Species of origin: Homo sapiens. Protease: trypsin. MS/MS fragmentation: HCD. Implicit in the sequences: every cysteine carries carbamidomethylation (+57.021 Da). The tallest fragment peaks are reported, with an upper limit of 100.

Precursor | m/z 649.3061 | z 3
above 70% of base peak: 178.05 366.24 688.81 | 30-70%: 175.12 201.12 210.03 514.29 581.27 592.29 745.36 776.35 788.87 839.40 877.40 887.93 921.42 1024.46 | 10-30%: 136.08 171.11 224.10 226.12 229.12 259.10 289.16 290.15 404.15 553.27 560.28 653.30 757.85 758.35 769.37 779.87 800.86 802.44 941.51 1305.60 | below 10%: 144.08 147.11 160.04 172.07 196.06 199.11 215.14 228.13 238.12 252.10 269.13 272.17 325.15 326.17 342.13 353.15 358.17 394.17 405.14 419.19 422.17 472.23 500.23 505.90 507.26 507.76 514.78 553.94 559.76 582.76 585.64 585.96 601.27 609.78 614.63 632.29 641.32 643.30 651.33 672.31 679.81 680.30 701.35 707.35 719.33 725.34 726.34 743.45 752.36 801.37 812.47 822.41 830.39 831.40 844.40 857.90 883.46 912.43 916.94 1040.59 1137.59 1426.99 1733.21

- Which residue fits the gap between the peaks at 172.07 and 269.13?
  The interval measures 97.06 and matches proline (P), residue mass 97.05.

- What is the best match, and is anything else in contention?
  NGPTSLASGHFTGSNVEDR
Match confidence: 99%

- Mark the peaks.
  688.81 [y(13)++] | 788.87 [y(15)++] | 877.40 [y(8)] | 1024.46 [y(9)] | 776.35 [y(7)] | 201.12 [internal-SL] | 175.12 [y(1)] | 839.40 [y(16)++] | 745.36 [y(14)++] | 887.93 [y(17)++] | 592.29 [y(17)+++] | 581.27 [y(10)++] | 758.35 [y(7)-H2O] | 290.15 [y(2)] | 259.10 [internal-GSN] | 653.30 [y(12)++] | 779.87 [y(15)-H2O++] | 1305.60 [y(12)] | 229.12 [internal-VE] | 553.27 [b(6)-NH3] | 171.11 [internal-PT-CO] | 601.27 [y(11)-NH3++] | 172.07 [b(2)] | 353.15 [b(4)-NH3] | 680.30 [y(13)-NH3++] | 679.81 [y(13)-H2O++] | 641.32 [b(7)] | 609.78 [y(11)++] | 358.17 [internal-GSNV] | 830.39 [y(16)-H2O++] | 269.13 [b(3)] | 252.10 [b(3)-NH3] | 144.08 [a(2)] | 643.30 [precursor-H2O+++] | 719.33 [y(6)] | 199.11 [internal-PT] | 419.19 [y(3)] | 632.29 [y(5)]